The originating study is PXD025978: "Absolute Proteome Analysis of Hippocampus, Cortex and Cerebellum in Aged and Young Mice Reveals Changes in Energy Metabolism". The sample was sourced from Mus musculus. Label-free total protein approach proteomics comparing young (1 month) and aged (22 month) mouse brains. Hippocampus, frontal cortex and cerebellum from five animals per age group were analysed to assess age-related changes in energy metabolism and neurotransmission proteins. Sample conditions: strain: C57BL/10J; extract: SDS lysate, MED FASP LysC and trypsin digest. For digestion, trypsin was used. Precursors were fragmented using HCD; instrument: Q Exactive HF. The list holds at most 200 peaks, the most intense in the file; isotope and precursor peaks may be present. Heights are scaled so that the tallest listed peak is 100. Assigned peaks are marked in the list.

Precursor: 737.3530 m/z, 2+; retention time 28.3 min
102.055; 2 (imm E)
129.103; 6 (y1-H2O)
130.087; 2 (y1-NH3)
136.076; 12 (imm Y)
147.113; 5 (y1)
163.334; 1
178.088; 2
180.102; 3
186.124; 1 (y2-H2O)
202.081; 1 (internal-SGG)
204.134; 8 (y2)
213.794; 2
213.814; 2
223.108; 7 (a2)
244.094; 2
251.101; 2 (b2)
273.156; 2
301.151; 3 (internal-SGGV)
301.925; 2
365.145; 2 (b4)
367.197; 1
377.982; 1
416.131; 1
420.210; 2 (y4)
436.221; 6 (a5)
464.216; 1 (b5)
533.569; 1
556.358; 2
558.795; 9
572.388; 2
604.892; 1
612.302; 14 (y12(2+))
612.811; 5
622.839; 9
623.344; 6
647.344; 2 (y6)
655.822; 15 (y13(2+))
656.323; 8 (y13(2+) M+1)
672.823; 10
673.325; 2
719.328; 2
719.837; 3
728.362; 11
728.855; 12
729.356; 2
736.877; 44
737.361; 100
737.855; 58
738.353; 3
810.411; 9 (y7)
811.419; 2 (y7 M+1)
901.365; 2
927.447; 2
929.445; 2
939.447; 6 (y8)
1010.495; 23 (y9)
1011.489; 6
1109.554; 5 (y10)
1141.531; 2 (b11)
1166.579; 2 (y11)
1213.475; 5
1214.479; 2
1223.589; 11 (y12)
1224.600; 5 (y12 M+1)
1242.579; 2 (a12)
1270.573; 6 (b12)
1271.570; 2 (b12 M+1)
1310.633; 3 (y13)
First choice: YSGGVAEYRASEGK 99%
Theoretical neutral mass: 1472.6896 Da
Precursor mass error: +1.3 ppm
Intensity explained: 35%
Cleavages seen: 12 of 13
Source protein: GMP reductase 2 (Gmpr2, Q99L27)
Location: 278-291
Species: Mus musculus
Observed mass: 1472.691 Da
Order taken from the database: R9-A10